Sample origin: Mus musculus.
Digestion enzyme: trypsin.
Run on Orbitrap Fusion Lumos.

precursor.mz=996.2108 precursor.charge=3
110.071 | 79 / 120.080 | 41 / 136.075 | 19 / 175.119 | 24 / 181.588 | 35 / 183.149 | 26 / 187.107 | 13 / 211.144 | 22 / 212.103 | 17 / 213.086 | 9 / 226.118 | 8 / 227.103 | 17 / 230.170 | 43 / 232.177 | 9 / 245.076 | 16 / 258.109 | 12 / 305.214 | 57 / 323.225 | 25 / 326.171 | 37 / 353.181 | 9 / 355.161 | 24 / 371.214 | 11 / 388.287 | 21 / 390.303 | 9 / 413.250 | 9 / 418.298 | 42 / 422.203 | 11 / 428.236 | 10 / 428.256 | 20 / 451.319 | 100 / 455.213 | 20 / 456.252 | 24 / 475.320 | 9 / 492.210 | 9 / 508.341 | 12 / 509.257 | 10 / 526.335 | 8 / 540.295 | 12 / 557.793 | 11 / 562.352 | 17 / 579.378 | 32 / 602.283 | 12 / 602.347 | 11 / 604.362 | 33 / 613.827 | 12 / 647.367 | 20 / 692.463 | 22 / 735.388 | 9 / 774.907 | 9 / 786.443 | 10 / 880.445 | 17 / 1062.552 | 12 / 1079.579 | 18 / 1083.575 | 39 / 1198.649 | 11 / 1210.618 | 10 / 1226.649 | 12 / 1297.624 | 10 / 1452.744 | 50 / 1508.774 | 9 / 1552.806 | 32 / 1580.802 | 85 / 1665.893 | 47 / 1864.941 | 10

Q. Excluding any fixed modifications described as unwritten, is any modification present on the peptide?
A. Yes, a TMTpro tag on the N-terminus and a TMTpro tag on K19.

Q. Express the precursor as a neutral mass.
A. From (m/z − 1.00728) × 3 we get 2985.611 Da.

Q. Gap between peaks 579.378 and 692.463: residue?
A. A difference of 113.085 is observed; it matches leucine or isoleucine (L/I), residue mass 113.084.

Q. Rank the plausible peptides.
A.
1) (+304.21)-INDRFEFPEQLPLDEFLQK(+304.21), high

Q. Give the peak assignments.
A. immonium F 120.08; cleaved tag 305.21; internal-PLD 326.17; internal-PEQ 355.16; a1 390.30; b1 418.30; y1 451.32; internal-PLDE 455.21; b6^2+ 540.30; y2-NH3 562.35; y2 579.38; internal-PLDEF 602.28; b7^2+ 613.83; b3 647.37; y3 692.46; b4-NH3 786.44; b6-NH3 1062.55; b6 1079.58; y15-H2O^2+ 1083.58; a7 1198.65; b7 1226.65; b9 1452.74; a10 1552.81; b10 1580.80